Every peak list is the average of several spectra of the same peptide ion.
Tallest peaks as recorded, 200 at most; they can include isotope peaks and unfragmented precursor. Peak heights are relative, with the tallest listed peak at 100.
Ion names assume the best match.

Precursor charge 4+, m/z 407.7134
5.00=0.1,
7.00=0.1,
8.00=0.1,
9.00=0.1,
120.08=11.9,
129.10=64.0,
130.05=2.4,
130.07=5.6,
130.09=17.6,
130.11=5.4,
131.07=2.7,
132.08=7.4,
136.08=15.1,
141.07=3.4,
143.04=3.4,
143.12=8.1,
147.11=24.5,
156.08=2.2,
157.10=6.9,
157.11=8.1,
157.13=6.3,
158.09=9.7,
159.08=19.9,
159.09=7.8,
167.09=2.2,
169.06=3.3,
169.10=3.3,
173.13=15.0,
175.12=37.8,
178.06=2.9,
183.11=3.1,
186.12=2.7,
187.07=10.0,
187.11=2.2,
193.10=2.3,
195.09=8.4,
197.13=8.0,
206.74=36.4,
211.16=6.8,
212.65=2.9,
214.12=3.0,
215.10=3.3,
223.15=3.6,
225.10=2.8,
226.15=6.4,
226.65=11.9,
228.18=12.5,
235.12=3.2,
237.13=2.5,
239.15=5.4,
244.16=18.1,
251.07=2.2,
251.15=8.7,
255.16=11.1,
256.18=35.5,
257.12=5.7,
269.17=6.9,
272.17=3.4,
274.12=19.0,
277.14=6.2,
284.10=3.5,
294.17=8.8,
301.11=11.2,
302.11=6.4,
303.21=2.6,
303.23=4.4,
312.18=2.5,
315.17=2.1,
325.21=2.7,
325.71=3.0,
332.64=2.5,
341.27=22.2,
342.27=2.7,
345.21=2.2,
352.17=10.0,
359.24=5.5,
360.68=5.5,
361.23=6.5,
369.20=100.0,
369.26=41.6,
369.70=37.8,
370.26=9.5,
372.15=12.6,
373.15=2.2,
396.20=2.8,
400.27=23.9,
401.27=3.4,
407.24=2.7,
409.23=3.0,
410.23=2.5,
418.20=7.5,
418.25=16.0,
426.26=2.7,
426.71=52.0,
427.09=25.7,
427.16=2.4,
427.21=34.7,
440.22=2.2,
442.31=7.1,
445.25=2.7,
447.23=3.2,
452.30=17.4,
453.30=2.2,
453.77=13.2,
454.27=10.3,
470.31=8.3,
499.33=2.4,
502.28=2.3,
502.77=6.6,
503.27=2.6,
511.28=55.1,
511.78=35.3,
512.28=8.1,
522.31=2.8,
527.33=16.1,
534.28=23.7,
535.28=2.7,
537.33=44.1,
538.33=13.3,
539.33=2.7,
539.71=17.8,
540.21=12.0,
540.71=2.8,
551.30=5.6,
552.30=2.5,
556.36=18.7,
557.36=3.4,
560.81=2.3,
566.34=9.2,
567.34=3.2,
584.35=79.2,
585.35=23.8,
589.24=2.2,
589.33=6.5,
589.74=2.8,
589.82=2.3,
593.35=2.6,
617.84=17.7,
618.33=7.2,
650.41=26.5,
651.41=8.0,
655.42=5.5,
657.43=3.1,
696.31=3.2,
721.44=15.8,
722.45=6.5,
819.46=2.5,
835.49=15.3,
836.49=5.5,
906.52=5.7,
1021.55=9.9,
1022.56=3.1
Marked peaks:
129.10  y1-18
130.09  y1-17
147.11  y1
214.12  int. GGV
226.15  y2-18
244.16  y2
257.12  int. ANA
269.17  y4^2
301.11  int. DAN
325.71  y5^2
361.23  y6^2
372.15  int. DANA
373.15  int. DANA+i
400.27  y3
401.27  y3+i
418.25  y7^2
445.25  y8-17^2
453.77  y8^2
454.27  y8^2+i
502.28  y9-18^2
502.77  y9-17^2
503.27  y9-17^2+i
511.28  y9^2
511.78  y9^2+i
512.28  y9^2+2i
537.33  y4
538.33  y4+i
539.33  y4+2i
560.81  y10^2
589.33  y11^2
589.82  y11^2+i
617.84  y12^2
618.33  y12^2+i
650.41  y5
651.41  y5+i
721.44  y6
722.45  y6+i
835.49  y7
836.49  y7+i
906.52  y8
1021.55  y9
1022.56  y9+i
Proposed peptide: VLT[Phospho]GGVDANALHRPK (0.99)
Formula: C67H115N22O23P | Monoisotopic mass: 1626.8243 Da | Bonds covered: 12 of 14 | Protein: Transcription termination factor Rho (rho, P0AG30) | Location: 284-298 | Stretches of unproven order: V1-T3

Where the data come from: The sample was taken from Escherichia coli. Tandem mass spectra were obtained by HCD.